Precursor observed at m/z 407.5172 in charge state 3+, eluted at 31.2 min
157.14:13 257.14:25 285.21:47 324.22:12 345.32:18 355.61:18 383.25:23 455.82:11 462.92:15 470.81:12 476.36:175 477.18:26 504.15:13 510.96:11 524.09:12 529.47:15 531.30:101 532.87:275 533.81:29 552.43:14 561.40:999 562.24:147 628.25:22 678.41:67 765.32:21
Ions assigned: y6 = 628.25, y7 = 765.32, y7 2+ = 383.25, y8 2+ = 476.36, y9 2+ = 532.87, y10 2+ = 561.40, b6-H2O = 678.41
Peptide call: VGIWHCGSCMK
Confidence: 90%
From protein: Large ribosomal subunit protein eL43 (RPL37A, P61513); Position in protein: 52-62

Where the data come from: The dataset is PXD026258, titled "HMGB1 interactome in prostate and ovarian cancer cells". The sample was sourced from Homo sapiens. The sample: material: cancer cells. Cleavage enzyme: trypsin. Spectra from LTQ Orbitrap Velos, fragmentation method CID. Fragments were measured at unit resolution, so match them within 0.5 m/z.